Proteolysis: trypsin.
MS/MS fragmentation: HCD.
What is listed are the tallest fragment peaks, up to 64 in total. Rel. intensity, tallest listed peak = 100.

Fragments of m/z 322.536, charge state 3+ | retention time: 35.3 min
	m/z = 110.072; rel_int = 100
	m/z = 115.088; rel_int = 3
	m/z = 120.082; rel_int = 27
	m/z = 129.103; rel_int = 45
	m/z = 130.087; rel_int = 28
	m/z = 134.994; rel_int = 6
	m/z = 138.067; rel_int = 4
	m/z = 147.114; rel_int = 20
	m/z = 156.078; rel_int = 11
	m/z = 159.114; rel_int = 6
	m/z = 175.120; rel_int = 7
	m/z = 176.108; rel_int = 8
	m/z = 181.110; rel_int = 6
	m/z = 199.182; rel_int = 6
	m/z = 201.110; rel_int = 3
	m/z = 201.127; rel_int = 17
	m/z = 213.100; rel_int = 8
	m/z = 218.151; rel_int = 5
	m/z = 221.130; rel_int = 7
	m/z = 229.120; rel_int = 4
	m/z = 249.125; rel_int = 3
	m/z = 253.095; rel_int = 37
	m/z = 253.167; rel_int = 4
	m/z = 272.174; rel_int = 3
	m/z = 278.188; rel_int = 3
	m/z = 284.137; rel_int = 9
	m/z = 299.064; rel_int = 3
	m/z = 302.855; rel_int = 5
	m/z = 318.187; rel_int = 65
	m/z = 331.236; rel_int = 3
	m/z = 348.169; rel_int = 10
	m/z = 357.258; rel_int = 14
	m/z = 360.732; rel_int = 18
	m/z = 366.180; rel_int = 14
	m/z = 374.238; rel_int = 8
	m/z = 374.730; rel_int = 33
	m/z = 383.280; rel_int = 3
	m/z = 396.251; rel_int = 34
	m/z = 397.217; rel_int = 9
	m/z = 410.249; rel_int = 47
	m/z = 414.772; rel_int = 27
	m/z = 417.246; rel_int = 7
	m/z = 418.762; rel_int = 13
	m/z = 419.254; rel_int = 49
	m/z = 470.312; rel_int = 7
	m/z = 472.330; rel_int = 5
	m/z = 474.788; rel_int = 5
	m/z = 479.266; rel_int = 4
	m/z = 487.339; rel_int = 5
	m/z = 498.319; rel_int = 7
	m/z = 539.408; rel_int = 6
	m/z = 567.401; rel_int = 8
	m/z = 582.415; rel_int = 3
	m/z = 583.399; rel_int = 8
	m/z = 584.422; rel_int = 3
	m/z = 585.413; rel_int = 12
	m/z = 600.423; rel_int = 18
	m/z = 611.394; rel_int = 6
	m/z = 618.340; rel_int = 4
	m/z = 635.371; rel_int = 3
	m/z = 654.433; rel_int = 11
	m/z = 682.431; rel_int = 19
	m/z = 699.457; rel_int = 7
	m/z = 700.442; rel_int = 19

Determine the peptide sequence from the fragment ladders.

Precursor m/z 322.536, charge 3+, neutral mass 964.586 Da.

The y ions, taken from the C-terminus, build up from water plus a proton (19.018):
y1 147.114: +128.096 = K
y2 218.151: +71.037 = A
y3 331.236: +113.085 = L/I
y4 487.339: +156.103 = R
y5 600.423: +113.084 = L/I
MH+ minus the last y ion: 365.17 = an unresolved gap

Reading the b ions from the N-terminus, with a proton (1.007) as the start:
b2 253.095: +252.088 = a gap consistent with D + H
b3 366.180: +113.085 = L/I
b4 479.266: +113.086 = L/I
b5 635.371: +156.105 = R
End of the b ladder to MH+ - H2O: 312.21 = perhaps R + R

These steps get as far as {252.088}LLRLAK, leaving the gaps open. L = Leu or Ile.

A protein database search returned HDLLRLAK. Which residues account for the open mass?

The gap of 252.088 is HD, calculated 252.086.
Whole peptide: calculated 964.582 Da, measured 964.586.

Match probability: 0.99
Ion assignments:
- immonium H, 110.072
- y1-H2O, 129.103
- y1-NH3, 130.087
- y1, 147.114
- y2-NH3, 201.127
- y2, 218.151
- DL internal, 229.120
- b2, 253.095
- b5(2+), 318.187
- y3, 331.236
- b3-H2O, 348.169
- y6(2+), 357.258
- b3, 366.180
- b6(2+), 374.730
- LLR internal, 383.280
- b7(2+), 410.249
- y7(2+), 414.772
- y4-NH3, 470.312
- b4, 479.266
- y4, 487.339
- y5-NH3, 583.399
- y5, 600.423
- b5-NH3, 618.340
- b5, 635.371